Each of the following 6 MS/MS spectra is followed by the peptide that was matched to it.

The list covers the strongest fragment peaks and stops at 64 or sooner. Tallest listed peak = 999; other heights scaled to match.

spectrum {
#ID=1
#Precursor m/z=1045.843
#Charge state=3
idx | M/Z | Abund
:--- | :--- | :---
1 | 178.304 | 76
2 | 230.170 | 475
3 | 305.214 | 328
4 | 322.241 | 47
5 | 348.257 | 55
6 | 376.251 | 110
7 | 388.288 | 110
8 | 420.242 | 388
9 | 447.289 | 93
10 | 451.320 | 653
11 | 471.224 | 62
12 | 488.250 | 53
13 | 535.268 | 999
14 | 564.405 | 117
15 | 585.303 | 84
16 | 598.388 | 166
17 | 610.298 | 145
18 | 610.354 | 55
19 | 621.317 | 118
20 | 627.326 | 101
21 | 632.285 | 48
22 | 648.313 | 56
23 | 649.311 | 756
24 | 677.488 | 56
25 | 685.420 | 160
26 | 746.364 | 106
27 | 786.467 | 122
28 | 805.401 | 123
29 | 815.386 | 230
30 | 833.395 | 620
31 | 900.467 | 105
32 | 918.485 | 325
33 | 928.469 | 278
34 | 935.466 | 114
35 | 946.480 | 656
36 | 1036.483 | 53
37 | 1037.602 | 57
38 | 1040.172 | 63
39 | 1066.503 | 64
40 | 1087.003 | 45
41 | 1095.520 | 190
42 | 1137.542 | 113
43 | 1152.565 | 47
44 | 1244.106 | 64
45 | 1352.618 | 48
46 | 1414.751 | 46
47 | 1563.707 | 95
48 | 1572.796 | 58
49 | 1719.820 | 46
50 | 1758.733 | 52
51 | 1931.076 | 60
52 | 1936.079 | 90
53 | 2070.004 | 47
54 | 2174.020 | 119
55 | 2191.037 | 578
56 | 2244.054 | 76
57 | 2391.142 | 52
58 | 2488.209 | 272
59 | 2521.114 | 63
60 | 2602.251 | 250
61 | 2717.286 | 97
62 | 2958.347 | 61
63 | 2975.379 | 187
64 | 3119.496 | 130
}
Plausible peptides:
* [+304.2071]-DDNPSLPPFERPEAEAMC[+45.9877]TSFK[+304.2071] [0.90]
Species: Mus musculus; Observed mass: 3134.507 Da
Peak identities: tag ion at 305.21 | b1 at 420.24 | y1 at 451.32 | internal PPFE at 471.22 | b2 at 535.27 | y2 at 598.39 | a3 at 621.32 | internal PPFER at 627.33 | b3-NH3 at 632.29 | b3 at 649.31 | y3 at 685.42 | b4 at 746.36 | y4 at 786.47 | a5 at 805.40 | b5-H2O at 815.39 | b5 at 833.40 | a6 at 918.49 | b6-H2O at 928.47 | y5 at 935.47 | b6 at 946.48 | prec-NH3+++ at 1040.17 | y6 at 1066.50 | y16-NH3++ at 1087.00 | y16++ at 1095.52 | y7 at 1137.54 | y19++ at 1244.11 | y11 at 1563.71 | b11 at 1572.80 | y12 at 1719.82 | b16 at 2070.00 | b20-NH3 at 2521.11

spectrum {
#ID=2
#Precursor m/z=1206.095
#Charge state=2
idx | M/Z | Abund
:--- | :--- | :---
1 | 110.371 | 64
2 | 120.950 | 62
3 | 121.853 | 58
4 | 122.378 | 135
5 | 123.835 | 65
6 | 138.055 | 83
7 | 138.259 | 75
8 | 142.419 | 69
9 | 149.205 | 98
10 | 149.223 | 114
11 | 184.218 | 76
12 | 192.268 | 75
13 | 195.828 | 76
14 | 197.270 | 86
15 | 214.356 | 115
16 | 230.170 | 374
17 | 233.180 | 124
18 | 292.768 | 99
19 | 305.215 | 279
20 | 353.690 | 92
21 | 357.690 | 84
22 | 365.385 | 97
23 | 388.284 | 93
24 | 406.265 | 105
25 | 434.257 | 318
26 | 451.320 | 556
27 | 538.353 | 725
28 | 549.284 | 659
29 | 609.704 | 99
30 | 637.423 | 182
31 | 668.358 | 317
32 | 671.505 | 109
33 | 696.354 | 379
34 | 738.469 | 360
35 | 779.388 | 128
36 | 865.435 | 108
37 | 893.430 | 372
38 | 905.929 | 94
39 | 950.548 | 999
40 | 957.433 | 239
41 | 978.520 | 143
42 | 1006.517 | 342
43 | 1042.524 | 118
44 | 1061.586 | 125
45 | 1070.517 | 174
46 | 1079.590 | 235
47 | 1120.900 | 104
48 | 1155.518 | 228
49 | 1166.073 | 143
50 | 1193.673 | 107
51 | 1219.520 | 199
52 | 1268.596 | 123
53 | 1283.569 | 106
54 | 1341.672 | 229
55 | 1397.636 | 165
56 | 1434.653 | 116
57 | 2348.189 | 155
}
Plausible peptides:
* [+304.2071]-EDFM[+15.9949]NIC[+45.9877]IEPDTVSK[+304.2071] [0.90]
Species: Mus musculus; Observed mass: 2410.175 Da
Peak identities: tag ion at 305.22 | a1 at 406.27 | b1 at 434.26 | y1 at 451.32 | y2 at 538.35 | b2 at 549.28 | y3 at 637.42 | a3 at 668.36 | b3 at 696.35 | y4 at 738.47 | b4-CH4SO at 779.39 | b5-CH4SO at 893.43 | y6 at 950.55 | b5 at 957.43 | b6-CH4SO at 1006.52 | a6 at 1042.52 | y7-H2O at 1061.59 | b6 at 1070.52 | y7 at 1079.59 | b7-CH4SO at 1155.52 | b7 at 1219.52 | b8-CH4SO at 1268.60 | y9 at 1341.67 | b9-CH4SO at 1397.64

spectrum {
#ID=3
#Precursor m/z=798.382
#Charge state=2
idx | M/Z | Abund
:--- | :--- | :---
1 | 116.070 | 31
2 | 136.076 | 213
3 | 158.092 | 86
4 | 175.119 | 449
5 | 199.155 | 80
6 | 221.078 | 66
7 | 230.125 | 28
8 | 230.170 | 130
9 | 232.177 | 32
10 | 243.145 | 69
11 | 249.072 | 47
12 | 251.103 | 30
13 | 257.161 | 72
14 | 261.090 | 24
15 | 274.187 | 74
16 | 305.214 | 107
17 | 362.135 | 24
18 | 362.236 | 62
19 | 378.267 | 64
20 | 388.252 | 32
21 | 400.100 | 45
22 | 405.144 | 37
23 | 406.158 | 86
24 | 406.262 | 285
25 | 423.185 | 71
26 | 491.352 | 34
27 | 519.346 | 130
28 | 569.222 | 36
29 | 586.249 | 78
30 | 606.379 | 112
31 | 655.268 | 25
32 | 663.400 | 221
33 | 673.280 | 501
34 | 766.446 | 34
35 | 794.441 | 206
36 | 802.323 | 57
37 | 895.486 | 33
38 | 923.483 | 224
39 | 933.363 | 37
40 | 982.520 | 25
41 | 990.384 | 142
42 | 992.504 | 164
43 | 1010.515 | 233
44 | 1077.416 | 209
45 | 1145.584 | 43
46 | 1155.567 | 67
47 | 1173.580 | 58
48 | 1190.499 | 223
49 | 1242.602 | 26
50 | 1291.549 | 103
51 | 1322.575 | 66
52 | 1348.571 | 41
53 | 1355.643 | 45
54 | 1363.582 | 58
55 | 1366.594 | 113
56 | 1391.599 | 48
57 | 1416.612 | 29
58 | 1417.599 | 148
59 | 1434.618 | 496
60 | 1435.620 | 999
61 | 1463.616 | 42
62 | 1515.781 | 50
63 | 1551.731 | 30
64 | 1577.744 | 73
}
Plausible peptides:
* [+304.2071]-TLSGMESYC[+45.9877]VR [0.90]
Species: Mus musculus; Observed mass: 1594.749 Da
Peak identities: imm(Y) at 136.08 | y1-NH3 at 158.09 | y1 at 175.12 | internal C[+45.9877]V-CO at 221.08 | internal C[+45.9877]V at 249.07 | internal SY at 251.10 | y2-NH3 at 257.16 | internal ME at 261.09 | y2 at 274.19 | tag ion at 305.21 | a1 at 378.27 | internal SYC[+45.9877] at 400.10 | internal SGME at 405.14 | y3-NH3 at 406.16 | b1 at 406.26 | y3 at 423.19 | a2 at 491.35 | b2 at 519.35 | y4-NH3 at 569.22 | y4 at 586.25 | b3 at 606.38 | y5-H2O at 655.27 | b4 at 663.40 | y5 at 673.28 | a5 at 766.45 | b5 at 794.44 | y6 at 802.32 | a6 at 895.49 | b6 at 923.48 | y7 at 933.36 | a7 at 982.52 | y8 at 990.38 | b7-H2O at 992.50 | b7 at 1010.52 | y9 at 1077.42 | a8 at 1145.58 | b8-H2O at 1155.57 | b8 at 1173.58 | y10 at 1190.50 | b9 at 1322.58

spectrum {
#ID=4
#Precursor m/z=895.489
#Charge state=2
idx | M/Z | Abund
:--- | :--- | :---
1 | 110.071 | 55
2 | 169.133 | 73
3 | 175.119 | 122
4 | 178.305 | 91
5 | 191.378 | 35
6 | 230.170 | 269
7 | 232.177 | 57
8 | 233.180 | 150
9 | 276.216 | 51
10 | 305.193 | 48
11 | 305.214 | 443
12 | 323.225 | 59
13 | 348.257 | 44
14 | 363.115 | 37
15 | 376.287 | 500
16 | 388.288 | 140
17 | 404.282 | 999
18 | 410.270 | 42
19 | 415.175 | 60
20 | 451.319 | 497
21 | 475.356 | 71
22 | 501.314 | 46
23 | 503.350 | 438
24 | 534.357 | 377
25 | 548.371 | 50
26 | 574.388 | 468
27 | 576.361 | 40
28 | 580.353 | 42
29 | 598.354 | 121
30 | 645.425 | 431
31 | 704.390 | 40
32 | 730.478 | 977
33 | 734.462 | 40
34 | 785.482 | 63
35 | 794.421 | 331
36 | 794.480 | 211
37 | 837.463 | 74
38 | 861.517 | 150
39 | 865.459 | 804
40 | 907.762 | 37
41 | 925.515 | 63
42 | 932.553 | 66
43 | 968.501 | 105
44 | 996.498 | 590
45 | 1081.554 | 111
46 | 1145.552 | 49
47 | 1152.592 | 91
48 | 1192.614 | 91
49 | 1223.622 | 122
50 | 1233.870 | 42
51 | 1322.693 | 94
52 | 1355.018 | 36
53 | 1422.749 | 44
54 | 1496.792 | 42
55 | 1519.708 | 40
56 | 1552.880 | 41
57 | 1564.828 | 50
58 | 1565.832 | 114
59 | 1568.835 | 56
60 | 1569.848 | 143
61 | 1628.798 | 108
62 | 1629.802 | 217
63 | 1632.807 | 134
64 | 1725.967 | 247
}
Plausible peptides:
* [+304.2071]-VVAAC[+45.9877]AMPVM[+15.9949]K[+304.2071] [0.90]
Species: Mus musculus; Observed mass: 1788.963 Da
Peak identities: tag ion at 305.21 | internal AAC[+45.9877]A at 363.12 | a1 at 376.29 | b1 at 404.28 | y1 at 451.32 | a2 at 475.36 | b2 at 503.35 | y2-CH4SO at 534.36 | b3 at 574.39 | y2 at 598.35 | b4 at 645.43 | y4-CH4SO at 730.48 | b5 at 794.42 | y4 at 794.48 | a6 at 837.46 | y5-CH4SO at 861.52 | b6 at 865.46 | y5 at 925.52 | y6-CH4SO at 932.55 | a7 at 968.50 | b7 at 996.50 | y7-CH4SO at 1081.55 | y7 at 1145.55 | y8-CH4SO at 1152.59 | b9 at 1192.61 | y9-CH4SO at 1223.62 | y10-CH4SO at 1322.69

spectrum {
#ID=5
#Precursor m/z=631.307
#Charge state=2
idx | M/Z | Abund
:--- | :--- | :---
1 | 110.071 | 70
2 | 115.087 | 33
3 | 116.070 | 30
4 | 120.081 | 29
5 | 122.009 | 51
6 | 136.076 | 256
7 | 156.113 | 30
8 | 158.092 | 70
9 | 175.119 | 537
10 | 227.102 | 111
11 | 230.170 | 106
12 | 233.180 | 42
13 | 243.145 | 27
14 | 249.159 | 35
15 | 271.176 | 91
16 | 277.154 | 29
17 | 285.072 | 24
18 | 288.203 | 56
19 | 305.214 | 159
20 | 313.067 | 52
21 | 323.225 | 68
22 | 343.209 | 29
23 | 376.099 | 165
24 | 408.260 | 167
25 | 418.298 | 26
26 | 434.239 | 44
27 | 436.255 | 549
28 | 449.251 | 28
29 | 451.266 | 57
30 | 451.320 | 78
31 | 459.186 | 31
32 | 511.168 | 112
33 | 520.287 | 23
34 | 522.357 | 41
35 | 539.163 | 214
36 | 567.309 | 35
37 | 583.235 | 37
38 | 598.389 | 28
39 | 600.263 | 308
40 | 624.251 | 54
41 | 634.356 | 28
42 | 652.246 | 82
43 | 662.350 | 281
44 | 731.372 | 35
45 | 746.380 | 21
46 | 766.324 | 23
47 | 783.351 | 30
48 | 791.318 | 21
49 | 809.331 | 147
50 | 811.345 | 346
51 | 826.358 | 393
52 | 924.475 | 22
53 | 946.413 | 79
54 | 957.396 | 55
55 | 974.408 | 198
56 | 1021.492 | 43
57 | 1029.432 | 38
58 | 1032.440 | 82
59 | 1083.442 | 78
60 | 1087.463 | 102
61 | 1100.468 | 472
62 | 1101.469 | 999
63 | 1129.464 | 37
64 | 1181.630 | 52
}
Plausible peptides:
* [+304.2071]-MPEC[+45.9877]YIR [0.90]
Species: Mus musculus; Observed mass: 1260.599 Da
Peak identities: imm(Y) at 136.08 | y1-NH3 at 158.09 | y1 at 175.12 | internal PE at 227.10 | internal YI-CO at 249.16 | y2-NH3 at 271.18 | internal YI at 277.15 | internal C[+45.9877]Y-CO at 285.07 | y2 at 288.20 | tag ion at 305.21 | internal C[+45.9877]Y at 313.07 | internal PEC[+45.9877] at 376.10 | a1 at 408.26 | y3-NH3 at 434.24 | b1 at 436.26 | y3 at 451.27 | internal PEC[+45.9877]Y at 539.16 | y4-NH3 at 583.24 | y4 at 600.26 | a3 at 634.36 | internal PEC[+45.9877]YI at 652.25 | b3 at 662.35 | a4 at 783.35 | y6-NH3 at 809.33 | b4 at 811.35 | y6 at 826.36 | a5 at 946.41 | b5 at 974.41

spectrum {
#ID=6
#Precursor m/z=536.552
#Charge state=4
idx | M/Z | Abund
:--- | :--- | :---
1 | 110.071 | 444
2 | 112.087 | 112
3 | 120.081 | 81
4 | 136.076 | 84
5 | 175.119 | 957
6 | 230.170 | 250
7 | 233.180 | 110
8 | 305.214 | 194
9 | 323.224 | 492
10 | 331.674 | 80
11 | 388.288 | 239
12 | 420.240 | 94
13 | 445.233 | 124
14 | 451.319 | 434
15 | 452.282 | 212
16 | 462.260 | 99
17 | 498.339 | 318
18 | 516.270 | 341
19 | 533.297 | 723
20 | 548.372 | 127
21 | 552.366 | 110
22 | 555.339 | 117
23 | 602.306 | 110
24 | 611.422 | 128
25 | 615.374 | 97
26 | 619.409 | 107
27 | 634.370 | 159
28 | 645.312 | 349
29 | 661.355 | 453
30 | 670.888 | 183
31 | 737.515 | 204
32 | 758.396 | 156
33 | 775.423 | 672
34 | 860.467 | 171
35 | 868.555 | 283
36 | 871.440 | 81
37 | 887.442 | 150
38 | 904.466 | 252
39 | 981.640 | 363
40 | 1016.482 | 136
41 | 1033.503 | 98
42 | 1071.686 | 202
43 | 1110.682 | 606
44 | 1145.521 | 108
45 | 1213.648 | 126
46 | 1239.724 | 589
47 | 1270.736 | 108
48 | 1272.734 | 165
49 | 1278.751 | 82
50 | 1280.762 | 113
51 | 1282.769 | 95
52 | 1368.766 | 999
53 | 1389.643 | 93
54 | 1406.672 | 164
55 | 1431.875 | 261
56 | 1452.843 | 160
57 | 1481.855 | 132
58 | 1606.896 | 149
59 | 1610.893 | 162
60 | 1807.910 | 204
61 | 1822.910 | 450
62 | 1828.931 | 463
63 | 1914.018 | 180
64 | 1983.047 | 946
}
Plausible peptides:
* (tmtpro)-K(tmtpro)MLEEELEAMRR [0.99]
Calculated monoisotopic mass: 2142.1786 Da; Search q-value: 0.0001; Species: Mus musculus; Observed mass: 2142.179 Da
Peak identities: imm(R-NH3) at 112.09 | y1 at 175.12 | tag ion at 305.21 | y5++ at 331.67 | y3-NH3 at 445.23 | y3 at 462.26 | y4-NH3 at 516.27 | y4 at 533.30 | y5-NH3 at 645.31 | b1 at 737.52 | y6-NH3 at 758.40 | y6 at 775.42 | b2 at 868.56 | y7-NH3 at 887.44 | y7 at 904.47 | b3 at 981.64 | y8-NH3 at 1016.48 | y8 at 1033.50 | b4 at 1110.68 | y9-NH3 at 1145.52 | b5 at 1239.72 | b6 at 1368.77 | y11-NH3 at 1389.64 | y11 at 1406.67 | b7 at 1481.86 | b8 at 1610.89

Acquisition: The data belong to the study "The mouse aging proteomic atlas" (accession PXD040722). The sample is from Mus musculus. Protein digestion was performed with trypsin. Acquisition instrument: Orbitrap Fusion Lumos.